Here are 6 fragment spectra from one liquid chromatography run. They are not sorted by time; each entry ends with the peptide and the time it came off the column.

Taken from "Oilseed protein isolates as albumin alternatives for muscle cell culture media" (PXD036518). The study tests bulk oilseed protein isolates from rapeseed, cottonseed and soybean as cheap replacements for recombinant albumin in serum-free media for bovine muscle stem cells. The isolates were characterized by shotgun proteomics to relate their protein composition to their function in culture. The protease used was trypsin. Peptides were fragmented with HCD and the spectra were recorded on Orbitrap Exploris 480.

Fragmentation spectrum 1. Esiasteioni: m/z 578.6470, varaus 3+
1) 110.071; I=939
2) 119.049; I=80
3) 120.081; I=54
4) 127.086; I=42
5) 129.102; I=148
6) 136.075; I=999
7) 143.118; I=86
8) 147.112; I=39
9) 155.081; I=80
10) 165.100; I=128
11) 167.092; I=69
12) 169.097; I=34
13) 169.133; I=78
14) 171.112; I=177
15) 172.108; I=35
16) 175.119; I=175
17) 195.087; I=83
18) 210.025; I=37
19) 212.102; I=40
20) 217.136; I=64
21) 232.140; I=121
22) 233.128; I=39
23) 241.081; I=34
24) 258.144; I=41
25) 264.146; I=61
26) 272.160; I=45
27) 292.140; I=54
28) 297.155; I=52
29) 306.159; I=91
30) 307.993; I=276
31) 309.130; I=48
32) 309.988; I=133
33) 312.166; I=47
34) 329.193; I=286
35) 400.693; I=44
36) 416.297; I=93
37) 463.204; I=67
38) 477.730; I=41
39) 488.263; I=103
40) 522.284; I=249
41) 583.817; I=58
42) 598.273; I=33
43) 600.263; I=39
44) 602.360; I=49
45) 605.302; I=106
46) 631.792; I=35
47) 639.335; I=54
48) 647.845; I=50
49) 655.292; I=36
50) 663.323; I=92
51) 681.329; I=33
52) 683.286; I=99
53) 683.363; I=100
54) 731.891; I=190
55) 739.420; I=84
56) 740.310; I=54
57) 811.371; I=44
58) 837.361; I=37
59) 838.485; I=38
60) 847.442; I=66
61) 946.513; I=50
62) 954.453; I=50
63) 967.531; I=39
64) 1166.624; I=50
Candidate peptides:
- VATPAQAQEVHADLRK	99%
Ions assigned:
1) 110.071; I=939 H immonium
2) 119.049; I=80 ?
3) 120.081; I=54 ?
4) 127.086; I=42 ?
5) 129.102; I=148 y1-H2O
6) 136.075; I=999 ?
7) 143.118; I=86 a2
8) 147.112; I=39 y1
9) 155.081; I=80 ?
10) 165.100; I=128 ?
11) 167.092; I=69 ?
12) 169.097; I=34 ?
13) 169.133; I=78 ?
14) 171.112; I=177 b2
15) 172.108; I=35 ?
16) 175.119; I=175 ?
17) 195.087; I=83 ?
18) 210.025; I=37 ?
19) 212.102; I=40 ?
20) 217.136; I=64 ?
21) 232.140; I=121 ?
22) 233.128; I=39 ?
23) 241.081; I=34 ?
24) 258.144; I=41 ?
25) 264.146; I=61 ?
26) 272.160; I=45 b3
27) 292.140; I=54 ?
28) 297.155; I=52 int PAQ
29) 306.159; I=91 ?
30) 307.993; I=276 ?
31) 309.130; I=48 ?
32) 309.988; I=133 ?
33) 312.166; I=47 ?
34) 329.193; I=286 ?
35) 400.693; I=44 ?
36) 416.297; I=93 y3
37) 463.204; I=67 ?
38) 477.730; I=41 ?
39) 488.263; I=103 y13+++
40) 522.284; I=249 ?
41) 583.817; I=58 y10++
42) 598.273; I=33 ?
43) 600.263; I=39 ?
44) 602.360; I=49 y5
45) 605.302; I=106 ?
46) 631.792; I=35 ?
47) 639.335; I=54 ?
48) 647.845; I=50 y11++
49) 655.292; I=36 ?
50) 663.323; I=92 ?
51) 681.329; I=33 ?
52) 683.286; I=99 ?
53) 683.363; I=100 y12++
54) 731.891; I=190 y13++
55) 739.420; I=84 y6
56) 740.310; I=54 ?
57) 811.371; I=44 ?
58) 837.361; I=37 ?
59) 838.485; I=38 y7
60) 847.442; I=66 ?
61) 946.513; I=50 ?
62) 954.453; I=50 ?
63) 967.531; I=39 y8
64) 1166.624; I=50 y10
Elution time: 32.7 minutes

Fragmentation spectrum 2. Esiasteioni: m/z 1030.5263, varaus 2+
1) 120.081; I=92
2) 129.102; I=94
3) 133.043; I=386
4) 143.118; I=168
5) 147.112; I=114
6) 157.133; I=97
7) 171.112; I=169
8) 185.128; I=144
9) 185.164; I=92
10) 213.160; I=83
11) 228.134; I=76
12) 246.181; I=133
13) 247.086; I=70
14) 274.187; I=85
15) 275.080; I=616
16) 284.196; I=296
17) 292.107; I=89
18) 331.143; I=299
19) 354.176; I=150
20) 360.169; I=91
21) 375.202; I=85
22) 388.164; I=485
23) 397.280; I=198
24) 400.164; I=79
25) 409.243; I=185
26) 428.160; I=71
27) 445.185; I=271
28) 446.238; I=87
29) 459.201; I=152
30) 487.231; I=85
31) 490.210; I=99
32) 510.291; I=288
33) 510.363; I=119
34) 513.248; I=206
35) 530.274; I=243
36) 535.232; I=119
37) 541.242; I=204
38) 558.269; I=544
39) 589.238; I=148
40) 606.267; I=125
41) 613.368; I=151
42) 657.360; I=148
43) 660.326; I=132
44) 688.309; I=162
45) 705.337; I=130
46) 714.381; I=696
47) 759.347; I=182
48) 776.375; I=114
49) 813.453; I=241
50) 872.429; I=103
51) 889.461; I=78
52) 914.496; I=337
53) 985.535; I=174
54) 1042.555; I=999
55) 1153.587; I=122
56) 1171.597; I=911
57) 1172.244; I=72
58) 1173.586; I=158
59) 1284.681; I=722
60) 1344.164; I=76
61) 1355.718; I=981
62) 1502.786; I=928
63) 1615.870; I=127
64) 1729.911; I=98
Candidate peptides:
- AVC[+57.0215]NLFALEGATVGFTYVK	99%
Ions assigned:
1) 120.081; I=92 F immonium
2) 129.102; I=94 y1-H2O
3) 133.043; I=386 C(cam) immonium
4) 143.118; I=168 a2
5) 147.112; I=114 y1
6) 157.133; I=97 int AL-CO
7) 171.112; I=169 b2
8) 185.128; I=144 int AL
9) 185.164; I=92 ?
10) 213.160; I=83 ?
11) 228.134; I=76 int NL
12) 246.181; I=133 y2
13) 247.086; I=70 int C[+57.0215]N-CO
14) 274.187; I=85 ?
15) 275.080; I=616 int C[+57.0215]N
16) 284.196; I=296 ?
17) 292.107; I=89 ?
18) 331.143; I=299 b3
19) 354.176; I=150 ?
20) 360.169; I=91 ?
21) 375.202; I=85 int NLF
22) 388.164; I=485 int C[+57.0215]NL
23) 397.280; I=198 ?
24) 400.164; I=79 ?
25) 409.243; I=185 y3
26) 428.160; I=71 b4-NH3
27) 445.185; I=271 b4
28) 446.238; I=87 int NLFA
29) 459.201; I=152 ?
30) 487.231; I=85 int VC[+57.0215]NL
31) 490.210; I=99 ?
32) 510.291; I=288 y4
33) 510.363; I=119 ?
34) 513.248; I=206 ?
35) 530.274; I=243 a5
36) 535.232; I=119 int C[+57.0215]NLF
37) 541.242; I=204 b5-NH3
38) 558.269; I=544 b5
39) 589.238; I=148 ?
40) 606.267; I=125 ?
41) 613.368; I=151 ?
42) 657.360; I=148 y5
43) 660.326; I=132 ?
44) 688.309; I=162 b6-NH3
45) 705.337; I=130 b6
46) 714.381; I=696 y6
47) 759.347; I=182 b7-NH3
48) 776.375; I=114 b7
49) 813.453; I=241 y7
50) 872.429; I=103 b8-NH3
51) 889.461; I=78 b8
52) 914.496; I=337 y8
53) 985.535; I=174 y9
54) 1042.555; I=999 y10
55) 1153.587; I=122 y11-H2O
56) 1171.597; I=911 y11
57) 1172.244; I=72 ?
58) 1173.586; I=158 ?
59) 1284.681; I=722 y12
60) 1344.164; I=76 ?
61) 1355.718; I=981 y13
62) 1502.786; I=928 y14
63) 1615.870; I=127 y15
64) 1729.911; I=98 y16
Elution time: 63.9 minutes

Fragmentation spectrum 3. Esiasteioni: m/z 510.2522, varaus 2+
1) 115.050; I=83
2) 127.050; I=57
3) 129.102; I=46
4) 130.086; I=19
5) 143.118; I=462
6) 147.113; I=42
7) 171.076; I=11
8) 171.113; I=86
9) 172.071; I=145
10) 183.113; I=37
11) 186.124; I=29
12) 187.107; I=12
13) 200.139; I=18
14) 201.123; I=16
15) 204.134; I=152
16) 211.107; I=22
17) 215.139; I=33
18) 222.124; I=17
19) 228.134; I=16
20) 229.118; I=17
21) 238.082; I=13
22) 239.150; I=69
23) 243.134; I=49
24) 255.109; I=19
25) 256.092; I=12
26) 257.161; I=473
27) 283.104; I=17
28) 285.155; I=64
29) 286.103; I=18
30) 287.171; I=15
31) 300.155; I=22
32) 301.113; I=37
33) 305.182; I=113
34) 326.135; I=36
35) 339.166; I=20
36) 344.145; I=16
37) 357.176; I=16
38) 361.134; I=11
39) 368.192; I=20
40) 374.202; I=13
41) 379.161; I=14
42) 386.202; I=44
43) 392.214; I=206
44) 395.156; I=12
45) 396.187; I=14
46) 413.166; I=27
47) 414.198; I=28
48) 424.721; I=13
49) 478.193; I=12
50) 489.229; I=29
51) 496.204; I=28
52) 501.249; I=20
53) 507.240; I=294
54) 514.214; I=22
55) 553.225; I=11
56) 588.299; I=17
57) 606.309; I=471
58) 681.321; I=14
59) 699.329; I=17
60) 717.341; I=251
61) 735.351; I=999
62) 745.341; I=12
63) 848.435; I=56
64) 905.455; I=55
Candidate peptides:
- GGGIEVDSTGK	99%
Ions assigned:
1) 115.050; I=83 b2
2) 127.050; I=57 ?
3) 129.102; I=46 y1-H2O
4) 130.086; I=19 y1-NH3
5) 143.118; I=462 int GI-CO
6) 147.113; I=42 y1
7) 171.076; I=11 ?
8) 171.113; I=86 int GI
9) 172.071; I=145 b3
10) 183.113; I=37 ?
11) 186.124; I=29 y2-H2O
12) 187.107; I=12 y2-NH3
13) 200.139; I=18 ?
14) 201.123; I=16 int EV-CO
15) 204.134; I=152 y2
16) 211.107; I=22 int EV-H2O
17) 215.139; I=33 int IE-CO
18) 222.124; I=17 ?
19) 228.134; I=16 int GGI
20) 229.118; I=17 int EV
21) 238.082; I=13 ?
22) 239.150; I=69 ?
23) 243.134; I=49 int IE
24) 255.109; I=19 ?
25) 256.092; I=12 ?
26) 257.161; I=473 a4
27) 283.104; I=17 ?
28) 285.155; I=64 b4
29) 286.103; I=18 ?
30) 287.171; I=15 y3-H2O
31) 300.155; I=22 int GIE
32) 301.113; I=37 ?
33) 305.182; I=113 y3
34) 326.135; I=36 int EVD-H2O
35) 339.166; I=20 ?
36) 344.145; I=16 int EVD
37) 357.176; I=16 int GGIE
38) 361.134; I=11 int DSTG
39) 368.192; I=20 ?
40) 374.202; I=13 y4-H2O
41) 379.161; I=14 ?
42) 386.202; I=44 a5
43) 392.214; I=206 y4
44) 395.156; I=12 ?
45) 396.187; I=14 b5-H2O
46) 413.166; I=27 ?
47) 414.198; I=28 b5
48) 424.721; I=13 y8++
49) 478.193; I=12 ?
50) 489.229; I=29 y5-H2O
51) 496.204; I=28 ?
52) 501.249; I=20 precursor-H2O++
53) 507.240; I=294 y5
54) 514.214; I=22 ?
55) 553.225; I=11 ?
56) 588.299; I=17 y6-H2O
57) 606.309; I=471 y6
58) 681.321; I=14 ?
59) 699.329; I=17 ?
60) 717.341; I=251 y7-H2O
61) 735.351; I=999 y7
62) 745.341; I=12 ?
63) 848.435; I=56 y8
64) 905.455; I=55 y9
Elution time: 32.3 minutes

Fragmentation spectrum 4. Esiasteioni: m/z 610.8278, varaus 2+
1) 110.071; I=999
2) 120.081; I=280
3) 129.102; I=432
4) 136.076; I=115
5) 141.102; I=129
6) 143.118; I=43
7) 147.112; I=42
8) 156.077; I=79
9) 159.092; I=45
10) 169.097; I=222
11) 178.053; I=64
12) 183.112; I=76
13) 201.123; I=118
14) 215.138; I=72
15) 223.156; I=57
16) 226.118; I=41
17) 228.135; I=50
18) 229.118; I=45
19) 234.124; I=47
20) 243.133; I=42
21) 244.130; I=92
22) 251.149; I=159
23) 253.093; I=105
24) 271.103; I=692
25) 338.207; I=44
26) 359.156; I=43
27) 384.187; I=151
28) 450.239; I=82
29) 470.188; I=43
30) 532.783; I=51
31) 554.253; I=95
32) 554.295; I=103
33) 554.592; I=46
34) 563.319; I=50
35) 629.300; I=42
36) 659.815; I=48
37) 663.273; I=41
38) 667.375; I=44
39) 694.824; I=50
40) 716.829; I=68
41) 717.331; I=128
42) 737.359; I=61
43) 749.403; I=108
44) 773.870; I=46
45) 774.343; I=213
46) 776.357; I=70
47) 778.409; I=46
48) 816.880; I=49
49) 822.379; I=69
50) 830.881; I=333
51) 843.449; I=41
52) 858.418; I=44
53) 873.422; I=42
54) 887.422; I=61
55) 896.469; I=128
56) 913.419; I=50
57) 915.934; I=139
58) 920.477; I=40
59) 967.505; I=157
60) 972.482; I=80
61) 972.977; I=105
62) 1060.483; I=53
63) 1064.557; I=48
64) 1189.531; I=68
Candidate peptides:
- GVPAFWLTAMK	99%
Ions assigned:
1) 110.071; I=999 ?
2) 120.081; I=280 F immonium
3) 129.102; I=432 a2
4) 136.076; I=115 ?
5) 141.102; I=129 ?
6) 143.118; I=43 ?
7) 147.112; I=42 y1
8) 156.077; I=79 ?
9) 159.092; I=45 W immonium
10) 169.097; I=222 ?
11) 178.053; I=64 ?
12) 183.112; I=76 ?
13) 201.123; I=118 ?
14) 215.138; I=72 ?
15) 223.156; I=57 ?
16) 226.118; I=41 ?
17) 228.135; I=50 ?
18) 229.118; I=45 ?
19) 234.124; I=47 ?
20) 243.133; I=42 ?
21) 244.130; I=92 ?
22) 251.149; I=159 ?
23) 253.093; I=105 ?
24) 271.103; I=692 ?
25) 338.207; I=44 ?
26) 359.156; I=43 ?
27) 384.187; I=151 ?
28) 450.239; I=82 y4
29) 470.188; I=43 ?
30) 532.783; I=51 y9++
31) 554.253; I=95 ?
32) 554.295; I=103 ?
33) 554.592; I=46 ?
34) 563.319; I=50 y5
35) 629.300; I=42 ?
36) 659.815; I=48 ?
37) 663.273; I=41 ?
38) 667.375; I=44 ?
39) 694.824; I=50 ?
40) 716.829; I=68 ?
41) 717.331; I=128 ?
42) 737.359; I=61 ?
43) 749.403; I=108 y6
44) 773.870; I=46 ?
45) 774.343; I=213 ?
46) 776.357; I=70 ?
47) 778.409; I=46 ?
48) 816.880; I=49 ?
49) 822.379; I=69 ?
50) 830.881; I=333 ?
51) 843.449; I=41 ?
52) 858.418; I=44 ?
53) 873.422; I=42 ?
54) 887.422; I=61 ?
55) 896.469; I=128 y7
56) 913.419; I=50 ?
57) 915.934; I=139 ?
58) 920.477; I=40 ?
59) 967.505; I=157 y8
60) 972.482; I=80 ?
61) 972.977; I=105 ?
62) 1060.483; I=53 ?
63) 1064.557; I=48 y9
64) 1189.531; I=68 ?
Elution time: 59.3 minutes

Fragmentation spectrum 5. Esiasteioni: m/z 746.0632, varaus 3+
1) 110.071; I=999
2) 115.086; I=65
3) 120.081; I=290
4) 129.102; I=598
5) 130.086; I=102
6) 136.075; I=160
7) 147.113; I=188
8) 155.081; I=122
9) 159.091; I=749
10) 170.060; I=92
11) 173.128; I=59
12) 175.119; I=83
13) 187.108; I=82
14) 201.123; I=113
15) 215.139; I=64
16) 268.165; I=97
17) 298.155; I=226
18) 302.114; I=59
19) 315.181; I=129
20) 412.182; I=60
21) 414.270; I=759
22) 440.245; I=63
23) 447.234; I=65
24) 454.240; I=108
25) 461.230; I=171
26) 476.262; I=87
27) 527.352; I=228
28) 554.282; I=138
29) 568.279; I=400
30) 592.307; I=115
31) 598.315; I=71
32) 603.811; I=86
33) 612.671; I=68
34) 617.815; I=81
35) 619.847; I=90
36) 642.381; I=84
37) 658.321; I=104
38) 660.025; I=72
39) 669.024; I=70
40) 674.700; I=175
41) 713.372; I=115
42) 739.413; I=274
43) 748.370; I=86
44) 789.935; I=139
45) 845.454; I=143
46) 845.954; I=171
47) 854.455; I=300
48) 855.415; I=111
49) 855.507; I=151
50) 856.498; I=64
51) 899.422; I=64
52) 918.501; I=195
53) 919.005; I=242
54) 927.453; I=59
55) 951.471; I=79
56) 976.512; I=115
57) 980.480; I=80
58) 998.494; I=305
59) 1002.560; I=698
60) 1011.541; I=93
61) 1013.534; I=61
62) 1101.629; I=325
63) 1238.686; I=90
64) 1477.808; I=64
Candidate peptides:
- VDWKETPAAHVFNVDLPGLK	99%
Ions assigned:
1) 110.071; I=999 H immonium
2) 115.086; I=65 ?
3) 120.081; I=290 F immonium
4) 129.102; I=598 y1-H2O
5) 130.086; I=102 y1-NH3
6) 136.075; I=160 ?
7) 147.113; I=188 y1
8) 155.081; I=122 int PG
9) 159.091; I=749 W immonium
10) 170.060; I=92 ?
11) 173.128; I=59 ?
12) 175.119; I=83 ?
13) 187.108; I=82 a2
14) 201.123; I=113 ?
15) 215.139; I=64 ?
16) 268.165; I=97 int LPG
17) 298.155; I=226 ?
18) 302.114; I=59 int DW
19) 315.181; I=129 int WK
20) 412.182; I=60 ?
21) 414.270; I=759 y4
22) 440.245; I=63 ?
23) 447.234; I=65 ?
24) 454.240; I=108 ?
25) 461.230; I=171 ?
26) 476.262; I=87 int PAAHV
27) 527.352; I=228 y5
28) 554.282; I=138 ?
29) 568.279; I=400 b10++
30) 592.307; I=115 ?
31) 598.315; I=71 ?
32) 603.811; I=86 ?
33) 612.671; I=68 y17+++
34) 617.815; I=81 b11++
35) 619.847; I=90 y11++
36) 642.381; I=84 y6
37) 658.321; I=104 b5
38) 660.025; I=72 ?
39) 669.024; I=70 ?
40) 674.700; I=175 y18+++
41) 713.372; I=115 ?
42) 739.413; I=274 y14++
43) 748.370; I=86 b13++
44) 789.935; I=139 y15++
45) 845.454; I=143 y16-H2O++
46) 845.954; I=171 y16-H2O++ iso1
47) 854.455; I=300 y16++
48) 855.415; I=111 b15++
49) 855.507; I=151 ?
50) 856.498; I=64 ?
51) 899.422; I=64 ?
52) 918.501; I=195 y17++
53) 919.005; I=242 y17++ iso1
54) 927.453; I=59 b8
55) 951.471; I=79 b17-H2O++
56) 976.512; I=115 ?
57) 980.480; I=80 b9-H2O
58) 998.494; I=305 b9
59) 1002.560; I=698 y9
60) 1011.541; I=93 y18++
61) 1013.534; I=61 ?
62) 1101.629; I=325 y10
63) 1238.686; I=90 y11
64) 1477.808; I=64 y14
Elution time: 55.2 minutes

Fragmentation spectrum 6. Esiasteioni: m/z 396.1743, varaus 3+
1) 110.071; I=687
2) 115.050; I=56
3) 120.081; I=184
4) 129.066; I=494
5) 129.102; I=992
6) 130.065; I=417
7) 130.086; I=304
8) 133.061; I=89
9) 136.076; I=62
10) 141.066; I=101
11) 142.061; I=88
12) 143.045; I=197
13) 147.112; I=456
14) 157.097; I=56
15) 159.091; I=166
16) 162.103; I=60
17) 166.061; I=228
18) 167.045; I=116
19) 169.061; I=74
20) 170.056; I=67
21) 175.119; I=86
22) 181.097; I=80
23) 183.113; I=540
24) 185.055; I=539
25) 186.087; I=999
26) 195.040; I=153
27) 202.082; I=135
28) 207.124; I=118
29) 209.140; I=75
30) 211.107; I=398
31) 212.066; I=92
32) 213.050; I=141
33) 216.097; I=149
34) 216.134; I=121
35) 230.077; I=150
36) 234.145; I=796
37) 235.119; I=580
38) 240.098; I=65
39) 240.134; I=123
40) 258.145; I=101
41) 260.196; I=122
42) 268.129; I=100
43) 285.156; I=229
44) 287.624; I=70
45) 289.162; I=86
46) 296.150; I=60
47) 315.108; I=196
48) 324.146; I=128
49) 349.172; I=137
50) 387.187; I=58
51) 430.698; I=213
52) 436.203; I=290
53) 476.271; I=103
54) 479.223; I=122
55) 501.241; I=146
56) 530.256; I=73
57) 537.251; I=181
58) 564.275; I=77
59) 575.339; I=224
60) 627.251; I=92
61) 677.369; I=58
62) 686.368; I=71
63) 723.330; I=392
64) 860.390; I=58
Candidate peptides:
- DNPHWTSDSK	99%
Ions assigned:
1) 110.071; I=687 H immonium
2) 115.050; I=56 ?
3) 120.081; I=184 ?
4) 129.066; I=494 ?
5) 129.102; I=992 y1-H2O
6) 130.065; I=417 ?
7) 130.086; I=304 y1-NH3
8) 133.061; I=89 ?
9) 136.076; I=62 ?
10) 141.066; I=101 ?
11) 142.061; I=88 ?
12) 143.045; I=197 ?
13) 147.112; I=456 y1
14) 157.097; I=56 ?
15) 159.091; I=166 W immonium
16) 162.103; I=60 ?
17) 166.061; I=228 ?
18) 167.045; I=116 ?
19) 169.061; I=74 ?
20) 170.056; I=67 ?
21) 175.119; I=86 ?
22) 181.097; I=80 ?
23) 183.113; I=540 ?
24) 185.055; I=539 ?
25) 186.087; I=999 ?
26) 195.040; I=153 ?
27) 202.082; I=135 a2
28) 207.124; I=118 ?
29) 209.140; I=75 ?
30) 211.107; I=398 ?
31) 212.066; I=92 b2-H2O
32) 213.050; I=141 b2-NH3
33) 216.097; I=149 ?
34) 216.134; I=121 y2-H2O
35) 230.077; I=150 b2
36) 234.145; I=796 y2
37) 235.119; I=580 ?
38) 240.098; I=65 ?
39) 240.134; I=123 ?
40) 258.145; I=101 ?
41) 260.196; I=122 ?
42) 268.129; I=100 ?
43) 285.156; I=229 ?
44) 287.624; I=70 ?
45) 289.162; I=86 ?
46) 296.150; I=60 ?
47) 315.108; I=196 ?
48) 324.146; I=128 ?
49) 349.172; I=137 y3
50) 387.187; I=58 ?
51) 430.698; I=213 y7++
52) 436.203; I=290 y4
53) 476.271; I=103 ?
54) 479.223; I=122 y8++
55) 501.241; I=146 ?
56) 530.256; I=73 ?
57) 537.251; I=181 y5
58) 564.275; I=77 ?
59) 575.339; I=224 ?
60) 627.251; I=92 ?
61) 677.369; I=58 ?
62) 686.368; I=71 ?
63) 723.330; I=392 y6
64) 860.390; I=58 y7
Elution time: 30.9 minutes